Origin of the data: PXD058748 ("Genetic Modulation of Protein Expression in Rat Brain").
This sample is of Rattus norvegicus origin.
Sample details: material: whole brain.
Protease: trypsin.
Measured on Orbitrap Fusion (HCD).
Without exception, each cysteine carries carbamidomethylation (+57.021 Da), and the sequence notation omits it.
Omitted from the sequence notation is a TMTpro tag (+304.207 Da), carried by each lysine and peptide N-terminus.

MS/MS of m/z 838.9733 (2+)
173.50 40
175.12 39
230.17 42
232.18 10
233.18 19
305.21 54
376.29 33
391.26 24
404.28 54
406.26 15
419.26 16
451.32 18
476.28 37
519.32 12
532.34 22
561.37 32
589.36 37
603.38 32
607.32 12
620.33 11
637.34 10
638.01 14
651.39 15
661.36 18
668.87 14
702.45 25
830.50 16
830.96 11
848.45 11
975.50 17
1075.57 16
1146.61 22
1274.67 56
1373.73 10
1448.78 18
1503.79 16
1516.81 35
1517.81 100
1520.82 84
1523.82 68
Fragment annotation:
y1: 175.12
y8: 975.50
y11^2: 637.34
b1: 404.28
b2: 532.34
b3: 603.38
b4: 702.45
b5: 830.50
a1: 376.29
tag ion: 305.21
First choice: VQAVQLCQSALR - firm, 99%
Calculated mass: 1675.9364 Da
Explained intensity: 27%
Cleavages seen: 6 of 11
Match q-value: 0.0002
Protein match: Spectrin repeat containing nuclear envelope protein 1 (Syne1, A0ABK0LEP2)
Location: 5674-5685
Species: Rattus norvegicus
Stretches of unproven order: L6-L11